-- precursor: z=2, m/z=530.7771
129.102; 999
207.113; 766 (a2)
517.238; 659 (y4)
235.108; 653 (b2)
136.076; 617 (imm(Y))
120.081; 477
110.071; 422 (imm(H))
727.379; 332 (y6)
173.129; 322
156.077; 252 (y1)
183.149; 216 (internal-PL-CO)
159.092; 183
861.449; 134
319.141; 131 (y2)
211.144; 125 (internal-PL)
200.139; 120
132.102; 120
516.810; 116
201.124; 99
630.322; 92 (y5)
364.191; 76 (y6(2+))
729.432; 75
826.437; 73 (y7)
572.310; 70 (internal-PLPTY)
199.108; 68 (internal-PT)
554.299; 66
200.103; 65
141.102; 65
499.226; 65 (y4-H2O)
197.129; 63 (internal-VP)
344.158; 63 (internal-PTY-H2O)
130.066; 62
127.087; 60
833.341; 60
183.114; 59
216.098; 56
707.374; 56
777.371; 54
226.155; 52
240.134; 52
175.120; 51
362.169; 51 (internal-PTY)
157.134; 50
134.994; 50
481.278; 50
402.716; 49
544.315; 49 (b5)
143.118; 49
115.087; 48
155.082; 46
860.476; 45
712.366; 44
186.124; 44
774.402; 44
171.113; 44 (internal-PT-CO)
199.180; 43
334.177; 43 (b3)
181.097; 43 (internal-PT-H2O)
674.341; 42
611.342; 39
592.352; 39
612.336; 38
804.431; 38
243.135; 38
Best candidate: AYVPLPTYH
Confidence: secure
Share of listed intensity explained: 54% | Protein's organism: Homo sapiens | Measured neutral mass: 1059.540 Da | Order taken from the database: A1-Y2, P6-T7

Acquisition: Species in the dataset: Escherichia coli and Homo sapiens. Sample conditions: strain: A549; material: cells. Enzyme field: none; sample not digested. The fragmentation method was HCD, and the measurements were made on Orbitrap Exploris 480.